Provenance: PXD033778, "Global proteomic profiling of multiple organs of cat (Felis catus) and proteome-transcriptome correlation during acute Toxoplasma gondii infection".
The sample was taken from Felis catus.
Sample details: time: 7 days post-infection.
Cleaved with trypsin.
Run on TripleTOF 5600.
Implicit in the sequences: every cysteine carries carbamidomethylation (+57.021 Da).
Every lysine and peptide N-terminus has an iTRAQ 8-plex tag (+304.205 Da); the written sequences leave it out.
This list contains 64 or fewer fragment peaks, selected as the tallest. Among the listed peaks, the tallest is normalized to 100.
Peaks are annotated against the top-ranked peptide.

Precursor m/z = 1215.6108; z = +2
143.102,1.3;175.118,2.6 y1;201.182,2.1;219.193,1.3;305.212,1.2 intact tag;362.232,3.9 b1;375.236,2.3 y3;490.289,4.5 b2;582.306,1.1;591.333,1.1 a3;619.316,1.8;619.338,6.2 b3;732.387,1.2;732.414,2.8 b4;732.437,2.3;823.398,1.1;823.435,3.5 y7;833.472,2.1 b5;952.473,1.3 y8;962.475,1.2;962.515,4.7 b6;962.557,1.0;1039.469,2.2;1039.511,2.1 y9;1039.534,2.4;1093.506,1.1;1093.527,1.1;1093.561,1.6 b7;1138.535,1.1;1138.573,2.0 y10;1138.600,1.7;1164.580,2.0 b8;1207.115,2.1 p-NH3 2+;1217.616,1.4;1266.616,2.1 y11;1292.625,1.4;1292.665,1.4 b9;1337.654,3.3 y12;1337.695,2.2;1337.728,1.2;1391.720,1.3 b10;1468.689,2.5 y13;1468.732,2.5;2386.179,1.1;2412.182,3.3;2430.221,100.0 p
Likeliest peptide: GQELTEMAQVSEAFTETVR
Match probability: 0.99
Other contenders: none found
Elemental formula: C96[13C]7H168N27[15N]O37S
Calculated mass: 2429.2051 Da
Precursor error: +0.8 ppm
Share of listed intensity explained: 81%
Bond coverage: 14 of 18
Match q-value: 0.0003
Protein match: Alpha-2-macroglobulin (A2M, A0ABI7YCN6)
Measured neutral mass: 2429.207 Da